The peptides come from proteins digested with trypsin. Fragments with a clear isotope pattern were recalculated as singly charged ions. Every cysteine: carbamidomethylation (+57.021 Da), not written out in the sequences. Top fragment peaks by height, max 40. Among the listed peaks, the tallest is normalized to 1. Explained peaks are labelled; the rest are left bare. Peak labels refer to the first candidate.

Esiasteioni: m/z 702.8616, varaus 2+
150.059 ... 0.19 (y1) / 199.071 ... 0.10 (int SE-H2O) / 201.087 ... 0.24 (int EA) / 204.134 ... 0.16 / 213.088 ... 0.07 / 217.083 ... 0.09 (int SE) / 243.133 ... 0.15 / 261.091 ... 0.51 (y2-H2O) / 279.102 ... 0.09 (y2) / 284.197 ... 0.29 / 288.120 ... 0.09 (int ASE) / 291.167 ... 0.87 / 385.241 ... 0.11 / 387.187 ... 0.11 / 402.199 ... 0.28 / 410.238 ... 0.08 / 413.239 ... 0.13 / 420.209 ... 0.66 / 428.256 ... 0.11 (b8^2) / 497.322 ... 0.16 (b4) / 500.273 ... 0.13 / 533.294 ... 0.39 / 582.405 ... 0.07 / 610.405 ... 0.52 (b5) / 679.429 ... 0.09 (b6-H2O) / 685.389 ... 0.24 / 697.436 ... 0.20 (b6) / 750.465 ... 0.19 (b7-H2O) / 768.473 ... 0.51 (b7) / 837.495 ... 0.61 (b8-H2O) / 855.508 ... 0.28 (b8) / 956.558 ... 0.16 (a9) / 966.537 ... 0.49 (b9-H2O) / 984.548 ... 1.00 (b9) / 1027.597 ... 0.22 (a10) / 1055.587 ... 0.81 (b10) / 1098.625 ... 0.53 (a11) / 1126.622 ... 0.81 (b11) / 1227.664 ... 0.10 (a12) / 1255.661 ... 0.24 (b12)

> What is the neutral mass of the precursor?
1403.709 Da, obtained as 2 × (m/z − 1.00728).

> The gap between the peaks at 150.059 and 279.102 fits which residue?
Taking the difference yields 129.043, in agreement with glutamate (E), residue mass 129.043.

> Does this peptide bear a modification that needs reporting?
No.

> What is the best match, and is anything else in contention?
RQVLLSASEAAEM (secure)

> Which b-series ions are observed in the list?
b4, b5, b6, b7, b8, b9, b10, b11 and b12.

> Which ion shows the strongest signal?
The signal at m/z 984.548 is annotated b9: the first 9 residues (RQVLLSASE), charge 1+.

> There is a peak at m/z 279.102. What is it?
The peak at m/z 279.102 comes from y2, that is, the last 2 residues (EM), charge 1+.